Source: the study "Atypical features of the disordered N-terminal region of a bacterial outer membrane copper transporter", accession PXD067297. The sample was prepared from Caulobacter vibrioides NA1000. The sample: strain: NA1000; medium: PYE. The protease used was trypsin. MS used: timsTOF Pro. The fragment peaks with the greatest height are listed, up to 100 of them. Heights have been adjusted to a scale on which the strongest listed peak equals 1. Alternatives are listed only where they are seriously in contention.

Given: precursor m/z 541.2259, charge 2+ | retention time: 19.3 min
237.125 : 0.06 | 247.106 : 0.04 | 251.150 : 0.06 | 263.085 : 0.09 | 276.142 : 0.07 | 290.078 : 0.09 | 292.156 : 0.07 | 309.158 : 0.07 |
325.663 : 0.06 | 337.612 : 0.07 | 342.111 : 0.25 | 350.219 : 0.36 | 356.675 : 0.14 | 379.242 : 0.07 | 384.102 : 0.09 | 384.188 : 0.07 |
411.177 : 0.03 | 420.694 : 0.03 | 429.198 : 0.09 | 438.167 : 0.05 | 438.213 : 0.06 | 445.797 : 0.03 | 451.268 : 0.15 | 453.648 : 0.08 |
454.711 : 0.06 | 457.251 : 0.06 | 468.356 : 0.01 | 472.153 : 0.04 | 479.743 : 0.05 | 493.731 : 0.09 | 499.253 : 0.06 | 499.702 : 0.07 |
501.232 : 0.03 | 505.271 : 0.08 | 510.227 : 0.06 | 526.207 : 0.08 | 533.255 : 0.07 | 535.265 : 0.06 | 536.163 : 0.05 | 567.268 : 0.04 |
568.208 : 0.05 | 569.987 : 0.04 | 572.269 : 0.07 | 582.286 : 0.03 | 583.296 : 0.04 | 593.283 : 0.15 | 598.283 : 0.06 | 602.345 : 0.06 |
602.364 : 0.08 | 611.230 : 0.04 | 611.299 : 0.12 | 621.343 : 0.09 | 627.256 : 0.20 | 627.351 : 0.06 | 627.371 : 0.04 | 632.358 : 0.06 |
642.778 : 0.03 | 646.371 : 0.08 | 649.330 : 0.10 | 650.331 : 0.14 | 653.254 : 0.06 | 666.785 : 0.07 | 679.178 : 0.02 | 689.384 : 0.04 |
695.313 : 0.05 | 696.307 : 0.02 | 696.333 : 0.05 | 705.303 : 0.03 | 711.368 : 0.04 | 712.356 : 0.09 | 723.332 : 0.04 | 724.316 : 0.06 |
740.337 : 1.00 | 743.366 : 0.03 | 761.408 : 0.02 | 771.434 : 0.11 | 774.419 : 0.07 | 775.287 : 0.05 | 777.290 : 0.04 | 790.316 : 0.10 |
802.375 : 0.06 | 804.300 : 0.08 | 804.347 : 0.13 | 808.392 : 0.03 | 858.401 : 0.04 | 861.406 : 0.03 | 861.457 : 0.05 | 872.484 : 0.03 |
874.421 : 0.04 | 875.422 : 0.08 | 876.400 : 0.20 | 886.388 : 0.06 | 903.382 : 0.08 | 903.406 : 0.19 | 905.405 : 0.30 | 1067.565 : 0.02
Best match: IHVTC(+57.02)EYC(+57.02)
Assignment confidence: 0.95
Competing matches: none
Chemical formula: C45H68N12O15S2; Precursor mass error: +0.4 ppm; Matched intensity: 28%; From protein: 33 kDa chaperonin (hslO, B8GYL6); Location: 284-291; Precursor neutral mass: 1080.437 Da; Specificity: one end was not made by the enzyme
Peak annotations:
b2: 251.150
y2: 342.111
b3: 350.219
b4: 451.268
b5-H2O: 593.283
b5: 611.299
b6: 740.337
b7: 903.406